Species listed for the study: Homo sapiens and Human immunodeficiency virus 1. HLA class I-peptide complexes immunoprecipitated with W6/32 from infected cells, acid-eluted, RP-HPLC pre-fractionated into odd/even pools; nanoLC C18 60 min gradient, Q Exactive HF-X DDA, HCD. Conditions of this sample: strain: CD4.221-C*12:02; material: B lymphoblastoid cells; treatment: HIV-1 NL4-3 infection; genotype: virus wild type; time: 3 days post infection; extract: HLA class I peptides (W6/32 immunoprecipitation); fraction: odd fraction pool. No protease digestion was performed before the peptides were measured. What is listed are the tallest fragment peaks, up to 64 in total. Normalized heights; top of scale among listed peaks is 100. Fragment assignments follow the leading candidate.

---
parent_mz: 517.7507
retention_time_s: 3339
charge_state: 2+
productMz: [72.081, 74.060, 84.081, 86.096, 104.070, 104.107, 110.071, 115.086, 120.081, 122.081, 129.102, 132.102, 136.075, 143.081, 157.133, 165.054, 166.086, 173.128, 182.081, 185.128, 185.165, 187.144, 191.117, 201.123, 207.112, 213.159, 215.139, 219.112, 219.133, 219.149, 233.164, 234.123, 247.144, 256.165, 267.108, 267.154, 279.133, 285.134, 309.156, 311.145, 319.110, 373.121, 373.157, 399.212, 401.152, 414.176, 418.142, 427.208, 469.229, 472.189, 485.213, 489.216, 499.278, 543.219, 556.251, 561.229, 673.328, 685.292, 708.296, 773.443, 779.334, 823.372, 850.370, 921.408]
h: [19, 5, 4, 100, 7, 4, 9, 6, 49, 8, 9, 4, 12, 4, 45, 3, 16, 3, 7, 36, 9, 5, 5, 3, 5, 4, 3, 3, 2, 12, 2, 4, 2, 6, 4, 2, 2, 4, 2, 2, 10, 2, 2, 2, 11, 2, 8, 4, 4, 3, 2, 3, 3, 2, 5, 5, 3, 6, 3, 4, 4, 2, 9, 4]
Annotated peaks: 166.086 (y1); 561.229 (y4); 708.296 (y5); 779.334 (y6); 850.370 (y7); 921.408 (y8); 185.128 (b2); 256.165 (b3); 543.219 (y4-H2O); 157.133 (a2); 115.086 (internal-AA-CO); 143.081 (internal-AA); 191.117 (internal-AF-CO); 219.112 (internal-AF); 267.108 (internal-HE); 285.134 (internal-FH); 414.176 (internal-FHE); 427.208 (internal-AAFH); 485.213 (internal-AFHE); 86.096 (imm. L/I); 110.071 (imm. H); 120.081 (imm. F)
Putative IDs: {"LAAAFHEEF": "confident"}
Modifications: none | Formula: C49H67N11O14 | Theoretical neutral mass: 1033.4869 Da | Error: -0.0 ppm | Intensity explained: 60% | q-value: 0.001 | Protein match: RNA-binding protein FXR1 (FXR1, P51114) | Species: Homo sapiens | Observed mass: 1033.487 Da | Order not shown by the fragments: H6-E8